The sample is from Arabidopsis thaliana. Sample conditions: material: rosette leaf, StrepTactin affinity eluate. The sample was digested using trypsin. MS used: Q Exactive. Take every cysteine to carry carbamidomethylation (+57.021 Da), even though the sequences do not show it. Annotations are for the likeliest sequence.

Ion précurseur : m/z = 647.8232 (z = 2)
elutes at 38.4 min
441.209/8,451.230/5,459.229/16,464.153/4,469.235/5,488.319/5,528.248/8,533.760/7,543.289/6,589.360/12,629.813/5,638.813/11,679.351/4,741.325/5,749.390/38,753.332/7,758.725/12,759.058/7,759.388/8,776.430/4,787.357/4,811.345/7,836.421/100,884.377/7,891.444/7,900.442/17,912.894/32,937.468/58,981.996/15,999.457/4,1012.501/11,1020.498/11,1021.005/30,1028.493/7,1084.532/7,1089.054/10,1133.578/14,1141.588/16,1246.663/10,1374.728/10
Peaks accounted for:
  589.360 y5+
  749.390 y6+ +C
  836.421 y7+ +S
  937.468 y8+ +T
  469.235 y8++
  1084.532 y9+ +F
  459.229 b4+
  533.760 y9-H2O++
  441.209 b4-H2O+
  528.248 b5-H2O+
  638.813 p-H2O++
Top hit: (pyro)-QVFTSCTDLLK
Posterior probability: 99%
Modified residues: cyclisation to pyroglutamate on the N-terminus; Molecular formula: C57H91N13O19S; Monoisotopic mass: 1293.6275 Da; Mass error: +3.4 ppm; Explained intensity: 49%; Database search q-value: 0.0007; Neutral mass: 1293.632 Da